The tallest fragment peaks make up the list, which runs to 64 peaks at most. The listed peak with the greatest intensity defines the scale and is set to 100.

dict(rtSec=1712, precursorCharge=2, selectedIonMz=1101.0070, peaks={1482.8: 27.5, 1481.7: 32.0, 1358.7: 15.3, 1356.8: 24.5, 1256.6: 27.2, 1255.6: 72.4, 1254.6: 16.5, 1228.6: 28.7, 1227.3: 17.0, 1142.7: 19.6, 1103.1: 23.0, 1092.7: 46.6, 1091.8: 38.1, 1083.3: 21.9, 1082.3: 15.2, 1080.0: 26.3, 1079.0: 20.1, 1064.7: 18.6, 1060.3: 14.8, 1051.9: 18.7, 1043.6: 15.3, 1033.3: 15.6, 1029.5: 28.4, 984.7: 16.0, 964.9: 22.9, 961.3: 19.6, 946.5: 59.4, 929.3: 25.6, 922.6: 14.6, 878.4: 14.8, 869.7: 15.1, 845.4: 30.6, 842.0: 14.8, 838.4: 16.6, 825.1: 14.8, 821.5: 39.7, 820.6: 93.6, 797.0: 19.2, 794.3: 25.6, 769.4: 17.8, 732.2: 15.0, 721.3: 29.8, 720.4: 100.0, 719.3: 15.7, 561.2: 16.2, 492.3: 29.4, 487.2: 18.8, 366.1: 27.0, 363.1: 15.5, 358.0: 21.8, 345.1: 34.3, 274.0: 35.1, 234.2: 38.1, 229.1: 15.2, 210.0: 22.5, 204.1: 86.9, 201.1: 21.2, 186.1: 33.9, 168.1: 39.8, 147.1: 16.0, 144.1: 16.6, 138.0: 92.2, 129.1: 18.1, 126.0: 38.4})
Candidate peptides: {"SGEATDGARPQ[Deamidated]ALPEPMQ[Deamidated]ESK": 0.95}
PTMs: deamidation on Q11 and deamidation on Q18; Elemental formula: C90H145N25O37S; Calculated mass: 2199.9954 Da; Matched intensity: 37%; Backbone bonds with an ion: 12 of 20; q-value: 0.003; Protein: Chromogranin-A (CHGA, P10645)
Matched peaks:
  129.1 y1-H2O
  147.1 y1
  234.2 y2
  274.0 b3
  345.1 b4
  363.1 y3
  492.3 y4
  561.2 b6
  720.4 y6
  721.3 y6 13C
  845.4 b9
  878.4 y16 2+
  946.5 y8
  1029.5 y19 2+
  1091.8 prec-H2O 2+
  1255.6 b13
  1256.6 b13 13C
  1356.8 y12
  1481.7 b15
  1482.8 b15 13C

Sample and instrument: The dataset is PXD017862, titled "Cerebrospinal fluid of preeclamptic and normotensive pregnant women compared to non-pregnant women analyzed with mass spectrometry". The sample derives from Homo sapiens. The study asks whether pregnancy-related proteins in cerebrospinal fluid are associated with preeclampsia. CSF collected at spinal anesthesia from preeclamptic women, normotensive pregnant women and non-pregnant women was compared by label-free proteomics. CSF (1 mL) taken before anesthetic administration, centrifuged within one hour, stored at -80 °C; label-free LC-MS/MS on an Orbitrap Fusion Lumos. Experimental condition: material: cerebrospinal fluid; clinical group: non-pregnant. For digestion, trypsin was used. The fragmentation method was HCD, and the measurements were made on Orbitrap Fusion Lumos. Fragment tolerance: 0.5 m/z.